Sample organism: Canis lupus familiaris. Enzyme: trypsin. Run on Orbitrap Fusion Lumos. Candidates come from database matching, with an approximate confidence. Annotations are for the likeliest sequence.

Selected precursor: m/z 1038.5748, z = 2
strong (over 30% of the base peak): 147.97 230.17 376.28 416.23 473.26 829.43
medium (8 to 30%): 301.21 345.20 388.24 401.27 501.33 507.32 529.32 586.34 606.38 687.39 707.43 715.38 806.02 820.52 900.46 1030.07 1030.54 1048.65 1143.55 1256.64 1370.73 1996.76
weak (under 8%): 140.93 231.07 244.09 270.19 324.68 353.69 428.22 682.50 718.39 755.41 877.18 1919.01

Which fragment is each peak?
whole tag (230.17), int. EN (244.09), b1 (301.21), y1 (376.28), int. IENA (428.22), b3 (473.26), y2 (507.32), b4 (586.34), y3 (606.38), a5 (687.39), y4 (707.43), b5 (715.38), y5 (820.52), b6 (829.43), b7 (900.46), p-NH3^2+ (1030.07), b9 (1143.55), b10 (1256.64)

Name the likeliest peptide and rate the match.
- (tmt)-AGDIENAENILTVMK(tmt) (prob. 98%)

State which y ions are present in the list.
y1, y2, y3, y4 and y5.

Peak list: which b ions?
b1, b3, b4, b5, b6, b7, b9 and b10.

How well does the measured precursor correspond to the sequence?
Calculation gives m/z 1038.5742, hence an error of +0.6 ppm.